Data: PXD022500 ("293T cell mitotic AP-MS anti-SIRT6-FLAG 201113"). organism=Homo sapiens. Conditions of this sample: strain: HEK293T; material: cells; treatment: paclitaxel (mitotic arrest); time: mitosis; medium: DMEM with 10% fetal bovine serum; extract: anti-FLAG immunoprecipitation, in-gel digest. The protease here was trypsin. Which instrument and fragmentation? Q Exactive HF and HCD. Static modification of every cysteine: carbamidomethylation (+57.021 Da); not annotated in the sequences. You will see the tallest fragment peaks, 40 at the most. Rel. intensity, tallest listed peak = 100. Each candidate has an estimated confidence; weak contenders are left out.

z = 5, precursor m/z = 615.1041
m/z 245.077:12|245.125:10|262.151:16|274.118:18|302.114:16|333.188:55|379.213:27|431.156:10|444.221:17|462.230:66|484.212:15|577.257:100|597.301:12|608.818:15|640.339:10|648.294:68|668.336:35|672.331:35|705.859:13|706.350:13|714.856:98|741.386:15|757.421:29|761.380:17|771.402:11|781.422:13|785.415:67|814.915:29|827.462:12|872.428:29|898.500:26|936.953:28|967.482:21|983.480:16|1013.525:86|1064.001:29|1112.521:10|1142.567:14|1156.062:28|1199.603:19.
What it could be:
- GELRDTILDWEDSLPDRDLALADEASR (confident)
Modifications: none; Precursor error: -0.1 ppm; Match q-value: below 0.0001; Protein match: NAD-dependent protein deacylase sirtuin-6 (SIRT6, Q8N6T7); Location: 179-205; Neutral mass: 3070.484 Da
Annotated peaks: 245.077: internal ED; 245.125: y2-17; 262.151: y2; 274.118: internal DW-28; 302.114: internal DW; 333.188: y3; 431.156: internal DWE; 444.221: y4-18; 462.230: y4; 484.212: internal PDRD; 577.257: y5; 597.301: internal PDRDL; 608.818: y11^2; 648.294: y6; 668.336: internal PDRDLA; 672.331: b6; 706.350: y13-17^2; 714.856: y13^2; 757.421: a7; 761.380: y7; 771.402: y14^2; 785.415: b7; 814.915: y15^2; 872.428: y16^2; 898.500: b8; 936.953: y17^2; 1013.525: b9; 1064.001: b18^2; 1156.062: b20^2; 1199.603: b10